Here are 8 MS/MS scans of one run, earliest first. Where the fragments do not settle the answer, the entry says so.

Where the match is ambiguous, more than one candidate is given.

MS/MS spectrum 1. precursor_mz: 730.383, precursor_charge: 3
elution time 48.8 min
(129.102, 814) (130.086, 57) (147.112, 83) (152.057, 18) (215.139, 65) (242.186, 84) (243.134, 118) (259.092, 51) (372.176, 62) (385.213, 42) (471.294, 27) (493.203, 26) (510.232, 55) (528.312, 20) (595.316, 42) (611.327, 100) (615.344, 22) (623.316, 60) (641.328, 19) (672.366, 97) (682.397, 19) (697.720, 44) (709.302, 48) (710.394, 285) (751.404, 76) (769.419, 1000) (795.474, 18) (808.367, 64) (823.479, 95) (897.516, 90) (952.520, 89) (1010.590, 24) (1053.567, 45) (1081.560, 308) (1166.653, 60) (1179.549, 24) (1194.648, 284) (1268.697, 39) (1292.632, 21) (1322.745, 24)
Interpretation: SRQGS(+79.97)LVLEELKPGSGPNLK
Assignment confidence: possible, 50%
Other possibilities: S(+79.97)RQGSLVLEELKPGSGPNLK (possible, 50%)
Marked peaks (first sequence):
(129.102, 814) [y1-H2O] (130.086, 57) [y1-NH3] (147.112, 83) [y1] (152.057, 18) [?] (215.139, 65) [int(LE-CO)] (242.186, 84) [y2-H2O] (243.134, 118) [int(LE)] (259.092, 51) [int(EE)] (372.176, 62) [int(LEE)] (385.213, 42) [y8(2+)] (471.294, 27) [y4] (493.203, 26) [?] (510.232, 55) [int(PGSGPN)] (528.312, 20) [y5] (595.316, 42) [?] (611.327, 100) [b6-H3PO4] (615.344, 22) [y6] (623.316, 60) [?] (641.328, 19) [?] (672.366, 97) [y7] (682.397, 19) [?] (697.720, 44) [parent-H3PO4(3+)] (709.302, 48) [b6] (710.394, 285) [b7-H3PO4] (751.404, 76) [y8-H2O] (769.419, 1000) [y8] (795.474, 18) [?] (808.367, 64) [b7] (823.479, 95) [b8-H3PO4] (897.516, 90) [y9] (952.520, 89) [b9-H3PO4] (1010.590, 24) [y10] (1053.567, 45) [?] (1081.560, 308) [b10-H3PO4] (1166.653, 60) [?] (1179.549, 24) [b10] (1194.648, 284) [b11-H3PO4] (1268.697, 39) [y12] (1292.632, 21) [b11] (1322.745, 24) [b12-H3PO4]

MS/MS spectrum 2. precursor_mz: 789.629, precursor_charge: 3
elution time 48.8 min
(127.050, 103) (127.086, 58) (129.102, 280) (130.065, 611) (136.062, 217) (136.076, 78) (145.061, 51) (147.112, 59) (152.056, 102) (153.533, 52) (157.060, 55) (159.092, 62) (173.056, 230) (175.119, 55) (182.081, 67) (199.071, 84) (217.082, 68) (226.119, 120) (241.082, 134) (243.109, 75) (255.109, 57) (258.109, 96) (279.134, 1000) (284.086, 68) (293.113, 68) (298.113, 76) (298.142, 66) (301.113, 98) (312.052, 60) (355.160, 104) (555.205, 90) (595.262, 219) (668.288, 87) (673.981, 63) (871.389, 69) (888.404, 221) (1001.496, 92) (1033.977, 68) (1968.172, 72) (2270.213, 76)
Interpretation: GDQEWS(+79.97)S(+79.97)ETDALVGHHQSHS
Assignment confidence: possible, 50%
Other possibilities: GDQEWS(+79.97)SET(+79.97)DALVGHHQSHS (unlikely, 20%); GDQEWSS(+79.97)ET(+79.97)DALVGHHQSHS (unlikely, 20%)
Marked peaks (first sequence):
(127.050, 103) [?] (127.086, 58) [?] (129.102, 280) [?] (130.065, 611) [?] (136.062, 217) [?] (136.076, 78) [?] (145.061, 51) [a2] (147.112, 59) [?] (152.056, 102) [?] (153.533, 52) [?] (157.060, 55) [?] (159.092, 62) [imm. W] (173.056, 230) [b2] (175.119, 55) [?] (182.081, 67) [?] (199.071, 84) [?] (217.082, 68) [?] (226.119, 120) [?] (241.082, 134) [?] (243.109, 75) [y2] (255.109, 57) [?] (258.109, 96) [?] (279.134, 1000) [?] (284.086, 68) [b3-NH3] (293.113, 68) [?] (298.113, 76) [?] (298.142, 66) [?] (301.113, 98) [b3] (312.052, 60) [?] (355.160, 104) [?] (555.205, 90) [?] (595.262, 219) [y5] (668.288, 87) [?] (673.981, 63) [?] (871.389, 69) [y8-NH3] (888.404, 221) [y8] (1001.496, 92) [y9] (1033.977, 68) [?] (1968.172, 72) [?] (2270.213, 76) [?]

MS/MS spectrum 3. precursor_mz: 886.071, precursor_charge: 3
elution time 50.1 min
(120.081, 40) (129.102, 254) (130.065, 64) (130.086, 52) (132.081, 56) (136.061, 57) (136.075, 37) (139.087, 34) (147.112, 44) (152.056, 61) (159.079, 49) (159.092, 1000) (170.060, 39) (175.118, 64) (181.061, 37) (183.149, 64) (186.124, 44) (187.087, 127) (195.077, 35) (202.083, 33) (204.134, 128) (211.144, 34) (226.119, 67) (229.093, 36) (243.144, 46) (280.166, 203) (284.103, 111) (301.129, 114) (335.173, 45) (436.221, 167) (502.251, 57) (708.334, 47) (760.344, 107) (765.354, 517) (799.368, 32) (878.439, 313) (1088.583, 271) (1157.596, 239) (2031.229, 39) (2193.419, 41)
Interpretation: GAWNNNMNSGLNKS(+79.97)PLLGGSQTMGK
Assignment confidence: probable, 85%
Marked peaks:
(120.081, 40) [?] (129.102, 254) [y1-H2O] (130.065, 64) [?] (130.086, 52) [y1-NH3] (132.081, 56) [?] (136.061, 57) [?] (136.075, 37) [?] (139.087, 34) [?] (147.112, 44) [y1] (152.056, 61) [?] (159.079, 49) [?] (159.092, 1000) [imm. W] (170.060, 39) [?] (175.118, 64) [?] (181.061, 37) [?] (183.149, 64) [int(PL-CO)] (186.124, 44) [y2-H2O] (187.087, 127) [?] (195.077, 35) [?] (202.083, 33) [int(NS)] (204.134, 128) [y2] (211.144, 34) [int(PL)] (226.119, 67) [?] (229.093, 36) [int(NN)] (243.144, 46) [int(NK)] (280.166, 203) [?] (284.103, 111) [?] (301.129, 114) [int(WN)] (335.173, 45) [y3] (436.221, 167) [y4] (502.251, 57) [?] (708.334, 47) [y7] (760.344, 107) [?] (765.354, 517) [y8] (799.368, 32) [?] (878.439, 313) [y9] (1088.583, 271) [y11] (1157.596, 239) [y12-H3PO4] (2031.229, 39) [?] (2193.419, 41) [?]

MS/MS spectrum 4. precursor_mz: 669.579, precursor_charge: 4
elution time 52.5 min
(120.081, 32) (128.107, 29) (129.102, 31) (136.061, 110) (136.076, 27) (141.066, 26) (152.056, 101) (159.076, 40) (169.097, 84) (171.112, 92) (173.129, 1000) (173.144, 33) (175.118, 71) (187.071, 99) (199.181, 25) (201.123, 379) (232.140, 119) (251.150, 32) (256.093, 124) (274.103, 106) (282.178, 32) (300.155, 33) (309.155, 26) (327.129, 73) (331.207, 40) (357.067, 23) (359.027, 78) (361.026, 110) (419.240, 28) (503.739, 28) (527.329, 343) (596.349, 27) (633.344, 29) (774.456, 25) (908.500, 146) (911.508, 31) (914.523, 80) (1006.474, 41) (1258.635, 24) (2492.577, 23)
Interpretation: SLLGES(+79.97)APALHLNKGTPSQS(+79.97)PVVGR
Assignment confidence: possible, 60%
Other possibilities: SLLGESAPALHLNKGT(+79.97)PSQS(+79.97)PVVGR (unlikely, 20%); SLLGES(+79.97)APALHLNKGTPS(+79.97)QSPVVGR (unlikely, 5%)
Marked peaks (first sequence):
(120.081, 32) [?] (128.107, 29) [?] (129.102, 31) [?] (136.061, 110) [?] (136.076, 27) [?] (141.066, 26) [int(GT-H2O)] (152.056, 101) [?] (159.076, 40) [int(GT)] (169.097, 84) [int(AP)] (171.112, 92) [int(LG)] (173.129, 1000) [a2] (173.144, 33) [?] (175.118, 71) [y1] (187.071, 99) [int(GE)] (199.181, 25) [?] (201.123, 379) [b2] (232.140, 119) [y2] (251.150, 32) [int(LH)] (256.093, 124) [?] (274.103, 106) [?] (282.178, 32) [?] (300.155, 33) [int(LGE)] (309.155, 26) [?] (327.129, 73) [?] (331.207, 40) [y3] (357.067, 23) [?] (359.027, 78) [?] (361.026, 110) [?] (419.240, 28) [int(PALH)] (503.739, 28) [y9(2+)] (527.329, 343) [y5] (596.349, 27) [y6-H3PO4] (633.344, 29) [?] (774.456, 25) [?] (908.500, 146) [y9-H3PO4] (911.508, 31) [?] (914.523, 80) [?] (1006.474, 41) [y9] (1258.635, 24) [?] (2492.577, 23) [?]

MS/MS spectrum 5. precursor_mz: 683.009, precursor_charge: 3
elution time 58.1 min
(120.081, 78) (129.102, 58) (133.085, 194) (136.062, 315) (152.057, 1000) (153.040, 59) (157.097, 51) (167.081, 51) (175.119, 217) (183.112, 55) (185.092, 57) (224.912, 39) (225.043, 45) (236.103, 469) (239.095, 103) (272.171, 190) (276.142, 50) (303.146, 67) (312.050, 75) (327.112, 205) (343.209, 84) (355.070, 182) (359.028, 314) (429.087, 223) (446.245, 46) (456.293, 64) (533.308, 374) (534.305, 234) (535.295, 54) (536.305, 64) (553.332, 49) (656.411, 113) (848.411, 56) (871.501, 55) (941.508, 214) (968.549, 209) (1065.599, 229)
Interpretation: DSIS(+79.97)PTTVTPPSQSLLAPR
Assignment confidence: likely, 65%
Other possibilities: DS(+79.97)ISPTTVTPPSQSLLAPR (unlikely, 10%)
Marked peaks (first sequence):
(120.081, 78) [?] (129.102, 58) [?] (133.085, 194) [?] (136.062, 315) [?] (152.057, 1000) [?] (153.040, 59) [?] (157.097, 51) [?] (167.081, 51) [?] (175.119, 217) [y1] (183.112, 55) [?] (185.092, 57) [?] (224.912, 39) [?] (225.043, 45) [?] (236.103, 469) [?] (239.095, 103) [?] (272.171, 190) [y2] (276.142, 50) [?] (303.146, 67) [?] (312.050, 75) [?] (327.112, 205) [?] (343.209, 84) [y3] (355.070, 182) [?] (359.028, 314) [?] (429.087, 223) [?] (446.245, 46) [?] (456.293, 64) [y4] (533.308, 374) [y10(2+)] (534.305, 234) [?] (535.295, 54) [?] (536.305, 64) [?] (553.332, 49) [?] (656.411, 113) [y6] (848.411, 56) [?] (871.501, 55) [y8] (941.508, 214) [?] (968.549, 209) [y9] (1065.599, 229) [y10]

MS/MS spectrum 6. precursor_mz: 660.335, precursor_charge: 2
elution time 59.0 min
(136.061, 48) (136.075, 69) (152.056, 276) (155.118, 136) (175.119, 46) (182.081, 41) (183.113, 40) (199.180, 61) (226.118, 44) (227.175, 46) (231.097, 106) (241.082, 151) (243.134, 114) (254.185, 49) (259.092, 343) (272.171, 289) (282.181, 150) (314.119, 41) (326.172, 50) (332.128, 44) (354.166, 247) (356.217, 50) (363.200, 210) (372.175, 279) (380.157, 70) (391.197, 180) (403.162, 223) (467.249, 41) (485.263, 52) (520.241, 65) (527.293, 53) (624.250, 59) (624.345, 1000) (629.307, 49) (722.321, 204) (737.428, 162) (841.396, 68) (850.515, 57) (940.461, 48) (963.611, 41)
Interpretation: EELLLPSVS(+79.97)PR
Assignment confidence: likely, 70%
Other possibilities: EELLLPS(+79.97)VSPR (unlikely, 25%)
Marked peaks (first sequence):
(136.061, 48) [?] (136.075, 69) [?] (152.056, 276) [?] (155.118, 136) [?] (175.119, 46) [y1] (182.081, 41) [?] (183.113, 40) [?] (199.180, 61) [int(LL-CO)] (226.118, 44) [?] (227.175, 46) [int(LL)] (231.097, 106) [a2] (241.082, 151) [b2-H2O] (243.134, 114) [int(EL)] (254.185, 49) [?] (259.092, 343) [b2] (272.171, 289) [y2] (282.181, 150) [?] (314.119, 41) [?] (326.172, 50) [?] (332.128, 44) [?] (354.166, 247) [b3-H2O] (356.217, 50) [int(ELL)] (363.200, 210) [?] (372.175, 279) [b3] (380.157, 70) [?] (391.197, 180) [?] (403.162, 223) [?] (467.249, 41) [b4-H2O] (485.263, 52) [b4] (520.241, 65) [?] (527.293, 53) [y5-H3PO4] (624.250, 59) [?] (624.345, 1000) [y6-H3PO4] (629.307, 49) [?] (722.321, 204) [y6] (737.428, 162) [y7-H3PO4] (841.396, 68) [?] (850.515, 57) [y8-H3PO4] (940.461, 48) [?] (963.611, 41) [?]

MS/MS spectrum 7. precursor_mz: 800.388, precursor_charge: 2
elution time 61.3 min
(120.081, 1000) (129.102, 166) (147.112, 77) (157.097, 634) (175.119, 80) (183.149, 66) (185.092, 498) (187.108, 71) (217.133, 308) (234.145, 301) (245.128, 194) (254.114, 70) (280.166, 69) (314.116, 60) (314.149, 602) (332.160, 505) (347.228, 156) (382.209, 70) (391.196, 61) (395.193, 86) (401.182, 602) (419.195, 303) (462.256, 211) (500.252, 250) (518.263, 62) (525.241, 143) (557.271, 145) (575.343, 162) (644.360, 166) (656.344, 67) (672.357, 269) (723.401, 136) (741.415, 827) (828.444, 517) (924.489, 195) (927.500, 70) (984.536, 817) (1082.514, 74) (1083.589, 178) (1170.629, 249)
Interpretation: SPFSVGVSPS(+79.97)LDLSK
Assignment confidence: probable, 95%
Marked peaks:
(120.081, 1000) [imm. F] (129.102, 166) [y1-H2O] (147.112, 77) [y1] (157.097, 634) [a2] (175.119, 80) [?] (183.149, 66) [?] (185.092, 498) [b2] (187.108, 71) [int(SV)] (217.133, 308) [int(PF-CO)] (234.145, 301) [y2] (245.128, 194) [int(PF)] (254.114, 70) [?] (280.166, 69) [?] (314.116, 60) [?] (314.149, 602) [b3-H2O] (332.160, 505) [b3] (347.228, 156) [y3] (382.209, 70) [?] (391.196, 61) [a4] (395.193, 86) [?] (401.182, 602) [b4-H2O] (419.195, 303) [b4] (462.256, 211) [y4] (500.252, 250) [b5-H2O] (518.263, 62) [b5] (525.241, 143) [?] (557.271, 145) [b6-H2O] (575.343, 162) [y5] (644.360, 166) [y6-H3PO4] (656.344, 67) [b7-H2O] (672.357, 269) [?] (723.401, 136) [?] (741.415, 827) [y7-H3PO4] (828.444, 517) [y8-H3PO4] (924.489, 195) [?] (927.500, 70) [?] (984.536, 817) [y10-H3PO4] (1082.514, 74) [y10] (1083.589, 178) [?] (1170.629, 249) [y12-H3PO4]

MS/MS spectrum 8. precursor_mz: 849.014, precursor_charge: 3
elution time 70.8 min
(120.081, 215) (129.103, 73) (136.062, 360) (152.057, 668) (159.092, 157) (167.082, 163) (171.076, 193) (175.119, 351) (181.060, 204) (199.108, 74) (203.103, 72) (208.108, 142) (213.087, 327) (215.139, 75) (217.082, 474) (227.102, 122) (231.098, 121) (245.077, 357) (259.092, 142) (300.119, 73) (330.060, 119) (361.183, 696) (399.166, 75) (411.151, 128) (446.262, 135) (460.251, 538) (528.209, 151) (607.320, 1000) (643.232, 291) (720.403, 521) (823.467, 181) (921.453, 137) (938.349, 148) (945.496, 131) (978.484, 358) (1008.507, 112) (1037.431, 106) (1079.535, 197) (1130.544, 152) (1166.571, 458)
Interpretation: DEPDWEDS(+79.97)PEVSTEELFVGER
Assignment confidence: confident, 98%
Marked peaks:
(120.081, 215) [imm. F] (129.103, 73) [?] (136.062, 360) [?] (152.057, 668) [?] (159.092, 157) [imm. W] (167.082, 163) [?] (171.076, 193) [?] (175.119, 351) [y1] (181.060, 204) [?] (199.108, 74) [int(EP-CO)] (203.103, 72) [int(TE-CO)] (208.108, 142) [?] (213.087, 327) [int(PD)] (215.139, 75) [?] (217.082, 474) [a2] (227.102, 122) [int(EP)] (231.098, 121) [int(TE)] (245.077, 357) [b2] (259.092, 142) [int(EE)] (300.119, 73) [?] (330.060, 119) [?] (361.183, 696) [y3] (399.166, 75) [int(PDW)] (411.151, 128) [?] (446.262, 135) [?] (460.251, 538) [y4] (528.209, 151) [int(EPDW)] (607.320, 1000) [y5] (643.232, 291) [b5] (720.403, 521) [y6] (823.467, 181) [?] (921.453, 137) [?] (938.349, 148) [?] (945.496, 131) [?] (978.484, 358) [y8] (1008.507, 112) [?] (1037.431, 106) [?] (1079.535, 197) [y9] (1130.544, 152) [?] (1166.571, 458) [y10]

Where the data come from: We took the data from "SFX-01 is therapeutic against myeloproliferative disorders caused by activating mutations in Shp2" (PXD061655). Organism: Mus musculus. Sample conditions: material: CD11b+ myeloid bone marrow cells; genotype: Ptpn11 D61G heterozygous; time: 2 h; medium: serum-free medium; extract: TiO2-enriched phosphopeptides. The protein sample was treated with trypsin for digestion. Acquired on Q Exactive.